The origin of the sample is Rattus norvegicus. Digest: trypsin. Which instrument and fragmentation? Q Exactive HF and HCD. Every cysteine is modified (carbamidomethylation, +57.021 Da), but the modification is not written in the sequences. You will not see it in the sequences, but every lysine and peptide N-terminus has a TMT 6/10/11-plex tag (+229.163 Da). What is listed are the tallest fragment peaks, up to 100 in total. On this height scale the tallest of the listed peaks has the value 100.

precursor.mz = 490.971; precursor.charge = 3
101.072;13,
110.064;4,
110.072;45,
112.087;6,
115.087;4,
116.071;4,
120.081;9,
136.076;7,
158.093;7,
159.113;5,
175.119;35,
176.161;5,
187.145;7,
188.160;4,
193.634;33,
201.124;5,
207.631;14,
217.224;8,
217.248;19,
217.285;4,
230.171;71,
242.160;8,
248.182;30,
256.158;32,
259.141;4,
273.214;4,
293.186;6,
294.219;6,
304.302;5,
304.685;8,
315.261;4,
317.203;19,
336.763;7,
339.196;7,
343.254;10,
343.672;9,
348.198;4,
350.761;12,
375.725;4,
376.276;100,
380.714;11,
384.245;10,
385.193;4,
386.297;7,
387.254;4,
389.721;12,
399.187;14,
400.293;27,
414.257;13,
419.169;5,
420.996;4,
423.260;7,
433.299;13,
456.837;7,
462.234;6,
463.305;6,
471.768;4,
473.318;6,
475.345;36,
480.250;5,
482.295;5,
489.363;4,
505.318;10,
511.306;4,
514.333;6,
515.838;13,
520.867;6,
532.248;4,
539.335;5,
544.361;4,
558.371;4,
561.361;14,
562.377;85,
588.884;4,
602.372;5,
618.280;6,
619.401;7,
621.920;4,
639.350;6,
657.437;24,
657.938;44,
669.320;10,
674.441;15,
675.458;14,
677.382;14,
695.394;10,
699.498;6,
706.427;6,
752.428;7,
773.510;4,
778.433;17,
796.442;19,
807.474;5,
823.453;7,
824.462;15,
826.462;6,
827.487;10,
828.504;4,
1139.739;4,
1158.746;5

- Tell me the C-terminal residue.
  Lysine (K).

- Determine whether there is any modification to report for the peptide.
  Negative.

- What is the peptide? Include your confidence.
  SPPPSTLSVK
Match confidence: 99%

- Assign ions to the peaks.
  y1 376.276; y2 475.345; y3 562.377; y4 675.458; b1 317.203; b2 414.257; b3 511.306; b5 695.394; b6 796.442; y3-18 544.361; b5-18 677.382; b6-18 778.433; PPPST internal 480.250; cleaved tag 230.171

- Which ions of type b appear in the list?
  b1, b2, b3, b5 and b6.

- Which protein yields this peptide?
  High mobility group nucleosome-binding domain-containing protein 3 (Hmgn3, M0R953), residues 157 to 166.